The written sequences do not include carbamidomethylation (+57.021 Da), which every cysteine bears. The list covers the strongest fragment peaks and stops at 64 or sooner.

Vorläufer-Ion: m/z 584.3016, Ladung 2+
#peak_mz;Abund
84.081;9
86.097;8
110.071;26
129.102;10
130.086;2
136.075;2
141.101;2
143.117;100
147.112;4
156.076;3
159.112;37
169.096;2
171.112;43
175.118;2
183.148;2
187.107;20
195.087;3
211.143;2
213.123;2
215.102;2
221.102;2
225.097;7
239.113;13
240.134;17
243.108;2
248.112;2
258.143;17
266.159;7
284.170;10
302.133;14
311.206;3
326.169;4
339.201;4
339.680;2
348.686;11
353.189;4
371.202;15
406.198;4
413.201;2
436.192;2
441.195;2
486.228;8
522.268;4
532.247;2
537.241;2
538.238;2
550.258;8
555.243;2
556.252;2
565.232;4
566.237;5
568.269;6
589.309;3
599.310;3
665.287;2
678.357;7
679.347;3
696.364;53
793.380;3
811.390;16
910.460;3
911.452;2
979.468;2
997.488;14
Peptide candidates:
* AVSVDPLDSHK	99%
Modified residues: none | Molecular formula: C50H82N14O18 | Theoretical neutral mass: 1166.5932 Da | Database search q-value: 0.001 | Protein's organism: Nitrospira moscoviensis | Peptide ends: one end was not made by the enzyme
Peak labels:
- a2, 143.117
- y6, 696.364
- b2, 171.112
- int(VS-CO), 159.112
- imm. H, 110.071
- int(VS), 187.107
- b3-H2O, 240.134
- b3, 258.143
- y7, 811.390
- y3, 371.202
- y9, 997.488
- int(SVD), 302.133
- y6++, 348.686
- y1-H2O, 129.102
- y2, 284.170
- imm. K-NH3, 84.081
- int(PLDSH), 550.258
- imm. L/I, 86.097
- y4, 486.228
- y6-H2O, 678.357
- int(SH), 225.097
- y2-H2O, 266.159
- y7++, 406.198
- y1, 147.112
- b4-H2O, 339.201
- int(DPL), 326.169
- y3-H2O, 353.189
- y5, 599.310
- y7-H2O, 793.380
- y8, 910.460
- int(VD), 215.102
- int(PLDS), 413.201
- y1-NH3, 130.086
- int(PL-CO), 183.148
- y6-H2O++, 339.680
- int(DPLD), 441.195
- int(VS-H2O), 169.096
- int(PL), 211.143

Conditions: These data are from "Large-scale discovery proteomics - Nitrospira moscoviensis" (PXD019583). The sample comes from Nitrospira moscoviensis. Sample conditions: run type: fraction series; strain: M-1; genome: NZ_CP011801.1; material: cells; medium: NOB mineral salts medium with nitrite; setting: membrane bioreactor, steady state; extract: soluble protein fraction, high pH reversed-phase fractionated; fraction: high pH fraction 4. Protease: trypsin. Instrument of acquisition: Q Exactive.